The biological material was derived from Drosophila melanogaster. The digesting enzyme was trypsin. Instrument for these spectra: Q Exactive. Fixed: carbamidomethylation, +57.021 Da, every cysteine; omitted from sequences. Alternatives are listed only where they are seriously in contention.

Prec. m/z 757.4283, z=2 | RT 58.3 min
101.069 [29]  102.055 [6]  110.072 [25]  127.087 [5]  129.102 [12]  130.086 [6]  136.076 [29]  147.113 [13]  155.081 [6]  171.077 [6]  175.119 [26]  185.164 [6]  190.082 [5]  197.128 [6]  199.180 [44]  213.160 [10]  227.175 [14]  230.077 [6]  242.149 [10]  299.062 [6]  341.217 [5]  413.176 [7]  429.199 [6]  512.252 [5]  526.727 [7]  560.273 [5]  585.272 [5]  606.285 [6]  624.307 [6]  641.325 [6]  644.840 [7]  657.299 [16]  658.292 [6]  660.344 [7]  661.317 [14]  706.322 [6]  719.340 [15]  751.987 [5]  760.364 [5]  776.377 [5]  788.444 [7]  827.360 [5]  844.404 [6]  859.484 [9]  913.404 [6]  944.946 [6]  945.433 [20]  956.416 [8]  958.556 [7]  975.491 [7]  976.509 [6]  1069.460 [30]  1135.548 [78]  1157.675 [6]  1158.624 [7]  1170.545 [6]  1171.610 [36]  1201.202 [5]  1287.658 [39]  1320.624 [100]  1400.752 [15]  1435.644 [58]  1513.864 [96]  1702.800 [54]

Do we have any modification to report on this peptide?
No modifications to list.

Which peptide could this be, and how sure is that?
IIEAEVAKLEAAEK
Match confidence: high
Lower-ranked matches: n/a

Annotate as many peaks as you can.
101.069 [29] [none]  102.055 [6] [immonium E]  110.072 [25] [none]  127.087 [5] [none]  129.102 [12] [y1-H2O]  130.086 [6] [y1-NH3]  136.076 [29] [none]  147.113 [13] [y1]  155.081 [6] [none]  171.077 [6] [none]  175.119 [26] [none]  185.164 [6] [none]  190.082 [5] [none]  197.128 [6] [none]  199.180 [44] [a2]  213.160 [10] [none]  227.175 [14] [b2]  230.077 [6] [none]  242.149 [10] [none]  299.062 [6] [none]  341.217 [5] [none]  413.176 [7] [none]  429.199 [6] [none]  512.252 [5] [none]  526.727 [7] [none]  560.273 [5] [none]  585.272 [5] [none]  606.285 [6] [none]  624.307 [6] [none]  641.325 [6] [none]  644.840 [7] [none]  657.299 [16] [none]  658.292 [6] [none]  660.344 [7] [y6]  661.317 [14] [none]  706.322 [6] [none]  719.340 [15] [none]  751.987 [5] [none]  760.364 [5] [none]  776.377 [5] [none]  788.444 [7] [y7]  827.360 [5] [none]  844.404 [6] [none]  859.484 [9] [y8]  913.404 [6] [none]  944.946 [6] [none]  945.433 [20] [none]  956.416 [8] [none]  958.556 [7] [y9]  975.491 [7] [none]  976.509 [6] [none]  1069.460 [30] [none]  1135.548 [78] [none]  1157.675 [6] [none]  1158.624 [7] [y11]  1170.545 [6] [none]  1171.610 [36] [none]  1201.202 [5] [none]  1287.658 [39] [y12]  1320.624 [100] [none]  1400.752 [15] [y13]  1435.644 [58] [none]  1513.864 [96] [none]  1702.800 [54] [none]

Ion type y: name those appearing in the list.
y1, y6, y7, y8, y9, y11, y12 and y13.